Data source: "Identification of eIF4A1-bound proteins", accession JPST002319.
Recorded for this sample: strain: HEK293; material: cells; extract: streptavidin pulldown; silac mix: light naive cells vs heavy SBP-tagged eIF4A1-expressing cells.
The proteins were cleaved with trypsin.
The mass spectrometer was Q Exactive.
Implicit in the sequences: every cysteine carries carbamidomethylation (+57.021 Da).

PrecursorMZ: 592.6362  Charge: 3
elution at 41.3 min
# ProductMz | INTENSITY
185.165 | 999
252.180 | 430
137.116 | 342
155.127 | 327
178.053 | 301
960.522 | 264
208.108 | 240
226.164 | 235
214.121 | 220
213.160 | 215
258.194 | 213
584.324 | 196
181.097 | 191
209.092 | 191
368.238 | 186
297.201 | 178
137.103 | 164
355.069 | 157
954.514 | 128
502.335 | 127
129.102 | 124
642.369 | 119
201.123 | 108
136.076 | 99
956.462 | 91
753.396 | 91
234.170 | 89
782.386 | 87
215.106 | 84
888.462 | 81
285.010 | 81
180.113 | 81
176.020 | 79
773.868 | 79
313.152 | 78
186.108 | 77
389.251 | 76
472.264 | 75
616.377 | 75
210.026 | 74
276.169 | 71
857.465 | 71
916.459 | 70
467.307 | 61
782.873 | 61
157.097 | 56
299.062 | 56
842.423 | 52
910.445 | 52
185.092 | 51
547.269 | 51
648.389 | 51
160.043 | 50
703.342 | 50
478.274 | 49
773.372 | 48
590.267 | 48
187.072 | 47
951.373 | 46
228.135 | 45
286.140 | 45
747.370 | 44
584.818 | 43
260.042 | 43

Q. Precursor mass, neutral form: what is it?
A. Neutral mass: 1774.887 Da; formula: (m/z − 1.00728) × 3.

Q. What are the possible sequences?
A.
1. LVEGLNGHNCSQVAAAK[Label:13C(6)15N(2)]	99%

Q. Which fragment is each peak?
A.
  137.116 y1-H2O
  155.127 y1
  185.165 a2
  213.160 b2
  214.121 int AAA
  226.164 y2
  286.140 int VEG
  297.201 y3
  368.238 y4
  467.307 y5
  547.269 y10++
  773.372 y15-H2O++
  773.868 y15-NH3++
  842.423 y8
  916.459 b9-H2O
  956.462 y9

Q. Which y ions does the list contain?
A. y1, y2, y3, y4, y5, y8, y9 and y10.

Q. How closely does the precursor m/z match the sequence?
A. Theoretical m/z 592.6365; mass error -0.4 ppm.

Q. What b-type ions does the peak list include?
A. b2.